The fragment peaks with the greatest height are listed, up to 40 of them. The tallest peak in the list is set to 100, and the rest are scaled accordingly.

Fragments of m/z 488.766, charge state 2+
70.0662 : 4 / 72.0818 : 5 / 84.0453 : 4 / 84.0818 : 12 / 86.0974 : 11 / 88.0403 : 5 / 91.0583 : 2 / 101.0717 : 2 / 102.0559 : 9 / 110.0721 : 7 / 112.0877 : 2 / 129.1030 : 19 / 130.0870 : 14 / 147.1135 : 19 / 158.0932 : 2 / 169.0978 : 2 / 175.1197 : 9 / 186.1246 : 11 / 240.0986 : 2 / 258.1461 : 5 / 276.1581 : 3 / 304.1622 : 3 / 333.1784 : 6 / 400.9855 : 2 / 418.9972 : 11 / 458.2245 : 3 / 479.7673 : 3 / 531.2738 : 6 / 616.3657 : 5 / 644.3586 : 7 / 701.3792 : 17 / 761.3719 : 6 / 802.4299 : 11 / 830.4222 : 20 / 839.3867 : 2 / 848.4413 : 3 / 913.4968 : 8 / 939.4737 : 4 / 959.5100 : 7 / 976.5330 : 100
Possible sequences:
* RIC(+57.02)TLGEK: very high, 99%
Modifications: carbamidomethylation on C3
Elemental formula: C40H73N13O13S
Theoretical neutral mass: 975.5172 Da
Cleavages seen: 4 of 7
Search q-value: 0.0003
Precursor neutral mass: 975.517 Da
Annotation: imm(E-H2O) = 84.0453; imm(K-NH3) = 84.0818; imm(L/I) = 86.0974; imm(E) = 102.0559; imm(R-NH3) = 112.0877; y1-H2O = 129.1030; y1-NH3 = 130.0870; y1 = 147.1135; y2-H2O = 258.1461; y2 = 276.1581; y3 = 333.1784; p-H2O²⁺ = 479.7673; b4 = 531.2738; a5 = 616.3657; b5 = 644.3586; b6 = 701.3792; a7 = 802.4299; b7 = 830.4222; p = 976.5330

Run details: Organism(s): Enterobacter cloacae. The study tests whether the membrane-permeabilizing enhancer NV716 lets oxadiazolone (OX) and cyclipostin/cyclophostin (CyC) inhibitors act on Enterobacter cloacae. It identifies their protein targets by click-chemistry activity-based protein profiling. Cultures were treated with alkyne probes iBPyneOX or CyC32yne plus NV716, or DMSO plus NV716 as the control. Biotin-clicked proteins were enriched on streptavidin and compared by label-free quantification. Protease: trypsin. The data come from Q Exactive Plus. Peaks come from MaxQuant's processed lists, in which most multiply charged fragments are given as 1+.